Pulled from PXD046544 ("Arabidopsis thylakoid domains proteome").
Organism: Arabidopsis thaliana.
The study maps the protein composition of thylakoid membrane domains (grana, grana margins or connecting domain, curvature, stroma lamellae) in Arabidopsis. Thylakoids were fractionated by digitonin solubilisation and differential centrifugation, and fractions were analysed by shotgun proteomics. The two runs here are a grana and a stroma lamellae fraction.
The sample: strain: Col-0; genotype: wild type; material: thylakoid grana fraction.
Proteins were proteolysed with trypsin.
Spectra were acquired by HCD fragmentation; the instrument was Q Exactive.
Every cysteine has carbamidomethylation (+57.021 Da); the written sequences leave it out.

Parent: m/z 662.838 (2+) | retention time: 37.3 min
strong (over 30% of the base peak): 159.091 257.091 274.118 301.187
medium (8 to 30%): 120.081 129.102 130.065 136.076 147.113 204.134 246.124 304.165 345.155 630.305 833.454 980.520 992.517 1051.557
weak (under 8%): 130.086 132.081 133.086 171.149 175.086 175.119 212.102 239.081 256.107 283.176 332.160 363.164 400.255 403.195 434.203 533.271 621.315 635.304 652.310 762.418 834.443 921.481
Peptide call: AWAYATNFVPGK (near certain, 99%)
Modifications: none; Elemental formula: C64H89N15O16; Explained intensity: 52%; Bonds covered: 6 of 11; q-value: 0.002; Peptide ends: one end was not made by the enzyme
Peak annotations: 147.113 [y1+], 204.134 [y2+], 301.187 [y3+], 400.255 [y4+], 762.418 [y7+], 833.454 [y8+], 129.102 [y1-H2O+], 130.086 [y1-NH3+], 283.176 [y3-H2O+], 345.155 [internal TNF-H2O], 363.164 [internal TNF], 434.203 [internal ATNF], 120.081 [F immonium], 136.076 [Y immonium], 159.091 [W immonium]